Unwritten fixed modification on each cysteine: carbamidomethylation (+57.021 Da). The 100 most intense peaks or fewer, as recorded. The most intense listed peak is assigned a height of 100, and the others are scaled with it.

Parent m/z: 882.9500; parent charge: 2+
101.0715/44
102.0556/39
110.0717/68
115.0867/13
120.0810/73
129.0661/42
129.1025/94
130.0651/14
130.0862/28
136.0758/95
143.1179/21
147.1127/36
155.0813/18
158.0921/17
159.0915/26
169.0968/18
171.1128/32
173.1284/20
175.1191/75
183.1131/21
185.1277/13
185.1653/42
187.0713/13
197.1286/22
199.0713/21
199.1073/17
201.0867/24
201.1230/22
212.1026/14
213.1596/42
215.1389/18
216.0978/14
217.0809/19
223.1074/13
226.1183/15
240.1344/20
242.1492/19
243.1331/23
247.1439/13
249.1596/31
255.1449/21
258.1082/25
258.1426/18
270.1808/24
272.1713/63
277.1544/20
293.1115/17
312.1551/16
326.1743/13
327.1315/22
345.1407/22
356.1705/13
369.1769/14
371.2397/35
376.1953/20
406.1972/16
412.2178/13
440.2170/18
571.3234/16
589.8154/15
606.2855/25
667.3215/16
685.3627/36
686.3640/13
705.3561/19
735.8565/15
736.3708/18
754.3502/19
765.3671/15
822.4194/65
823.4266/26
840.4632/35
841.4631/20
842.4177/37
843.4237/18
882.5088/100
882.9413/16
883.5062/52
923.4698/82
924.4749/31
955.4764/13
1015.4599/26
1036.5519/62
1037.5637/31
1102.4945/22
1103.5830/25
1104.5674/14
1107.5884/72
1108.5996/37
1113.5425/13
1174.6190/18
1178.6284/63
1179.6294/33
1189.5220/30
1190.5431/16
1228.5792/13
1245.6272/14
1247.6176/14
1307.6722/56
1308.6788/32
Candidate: GAESLEAALTHNAEVPR (firm, 99%)
Mods: none | Calculated mass: 1763.8802 Da | Error: +3.0 ppm | Backbone bonds with an ion: 14 of 16 | Protein: Arf-GAP with coiled-coil, ANK repeat and PH domain-containing protein 1 (ACAP1, Q15027) | Species: Homo sapiens | Precursor neutral mass: 1763.885 Da | Stretches of unproven order: G1-A2, A13-E14
Annotation: 923.4698: y8, 175.1191: y1, 1107.5884: y10, 110.0717: imm H, 822.4194: y7, 272.1713: y2, 1178.6284: y11, 1036.5519: y9, 1307.6722: y12, 101.0715: a2, 129.0661: b2, 102.0556: imm E, 1108.5996: y10 iso1, 842.4177: b9, 685.3627: y6, 371.2397: y3, 1179.6294: y11 iso1, 1308.6788: y12 iso1, 924.4749: y8 iso1, 1037.5637: y9 iso1, 823.4266: y7 iso1, 258.1082: b3, 345.1407: b4, 327.1315: b4-H2O, 255.1449: y2-NH3, 440.2170: b5-H2O, 843.4237: b9 iso1, 158.0921: y1-NH3, 882.9413: parent++, 571.3234: y5, 589.8154: y11++, 686.3640: y6 iso1

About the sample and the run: The sample was obtained from Homo sapiens. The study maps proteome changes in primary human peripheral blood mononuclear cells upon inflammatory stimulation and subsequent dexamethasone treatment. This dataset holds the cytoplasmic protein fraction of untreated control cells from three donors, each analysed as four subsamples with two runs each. The peptides result from digestion with trypsin. Fragmentation type: HCD.